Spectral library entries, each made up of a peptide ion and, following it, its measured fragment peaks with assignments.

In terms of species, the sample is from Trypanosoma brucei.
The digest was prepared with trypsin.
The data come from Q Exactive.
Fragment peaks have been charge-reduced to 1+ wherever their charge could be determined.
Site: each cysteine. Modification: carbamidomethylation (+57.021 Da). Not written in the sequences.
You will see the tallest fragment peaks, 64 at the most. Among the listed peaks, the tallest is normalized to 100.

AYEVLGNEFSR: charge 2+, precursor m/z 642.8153
102.055 6 E immonium
110.072 39
120.081 72 F immonium
129.103 23
130.086 8
136.076 61 Y immonium
143.118 34 LG-CO internal
147.113 12
159.092 8
171.113 24 LG internal
175.119 40 y1+
183.113 9
185.165 8 VL-CO internal
191.118 12
197.129 6
199.108 8
199.180 5
201.123 13
207.113 70 a2+
213.159 8 VL internal
219.113 23
227.103 13
235.106 51 b2+
244.166 24
254.161 6
272.173 6
273.134 8
293.113 8 YE internal
301.129 7
306.159 12
318.182 39
326.243 5
332.198 8
346.149 7
364.151 41 b3+
369.225 38
389.217 11
392.183 6 YEV internal
405.109 11
409.218 8 y3+
463.217 8 b4+
504.253 35
581.305 6
619.279 25
648.301 11
652.304 8 y5+
709.327 100 y6+
719.330 9
757.496 6
782.342 81
822.411 76 y7+
895.428 55
920.560 15
921.468 44 y8+
966.462 21
967.480 10
985.566 14
1049.598 11
1050.525 35 y9+
1113.532 16
1114.522 6
1146.644 13
1265.702 77
1284.727 5
Chance of being right: 0.99

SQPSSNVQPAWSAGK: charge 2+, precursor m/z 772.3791
101.610 3
105.066 37
113.578 3
118.627 4
129.103 9 y1-H2O+
147.113 5 y1+
159.839 4
175.120 7
181.061 7
185.092 9 PS internal
204.135 9 y2+
216.098 30 b2+
275.170 6 y3+
362.202 7 y4+
386.168 10 PSSN internal
485.236 5 PSSNV internal
561.572 8
613.295 6 PSSNVQ internal
716.371 100 y7+
726.099 5
827.401 18 y8-NH3+
839.464 7
844.420 12 y8+
1144.583 12 y11+
1231.597 5 y12+
1328.639 29
1328.655 44 y13+
1458.633 5
Chance of being right: 0.99

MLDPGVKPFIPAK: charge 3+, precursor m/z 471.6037
100.040 5
102.055 4
104.053 34 M immonium
110.072 4
120.081 100 F immonium
129.103 34 y1-H2O+
130.087 11 y1-NH3+
136.076 13
141.102 4 PA-CO internal
147.113 19 y1+
155.082 12 PG internal
158.092 3
169.098 4 PA internal
170.154 3
172.116 17
175.119 14
183.113 5
187.145 5
200.140 13 y2-H2O+
201.124 5 y2-NH3+
213.087 3 DP internal
215.139 3
217.137 46 a2+
218.149 6 y2+
226.155 4 KP internal
228.135 3
229.119 3 LD internal
245.131 12 b2+
254.150 12 PGV internal
267.150 33
270.109 5 DPG internal
295.144 4
315.203 48 y3+
322.187 3
333.189 4
344.170 3
358.212 4 PFI internal
360.159 5 b3+
361.198 3
369.177 3 DPGV internal
375.166 4
382.247 8 PGVK internal
432.235 6
480.259 6
486.310 6 KPFI internal
533.286 13
577.310 6
584.840 3 y11++
600.289 3
629.316 3
630.301 9
647.327 57
672.409 26 y6+
711.456 5
713.371 8
739.452 19
777.368 3
794.393 17
800.504 6 y7+
854.476 3
907.538 4
956.596 7 y9+
1053.648 82 y10+
1281.757 3 y12+
Chance of being right: 0.99

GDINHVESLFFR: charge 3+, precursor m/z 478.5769
101.072 14
102.055 14 E immonium
110.072 38 H immonium
120.081 61 F immonium
127.051 66
129.103 9
136.076 27
145.061 21 a2+
147.113 6
158.092 9 y1-NH3+
162.055 11
173.056 19 b2+
173.129 14 SL-CO internal
175.119 45 y1+
177.102 5
187.145 10
201.124 21 SL internal
209.140 11 HV-CO internal
233.166 5
235.083 15
235.131 5 y3++
237.135 12 HV internal
242.150 5
252.109 28 NH internal
267.149 7
285.137 8
288.203 7
305.161 12 y2-NH3+
322.188 40 y2+
348.165 8
351.179 9 NHV internal
365.193 20 INH internal
384.203 23
416.263 20
452.226 9 y3-NH3+
469.257 100 y3+
480.218 7 DINH internal
483.272 13
509.250 7 a5+
529.347 25
537.242 11 b5+
548.766 7
555.327 8
582.341 20 y4+
636.313 11 b6+
669.373 55 y5+
690.397 15
712.354 5
713.349 5
725.398 8
769.490 7
780.406 9 y6-H2O+
798.416 69 y6+
827.482 6
834.373 12 b8-H2O+
852.380 8 b8+
897.485 63 y7+
1034.534 5
1034.542 35 y8+
1114.537 14
1131.559 17 y9-NH3+
1148.588 24 y9+
1244.644 8 y10-NH3+
1261.664 7 y10+
Chance of being right: 0.99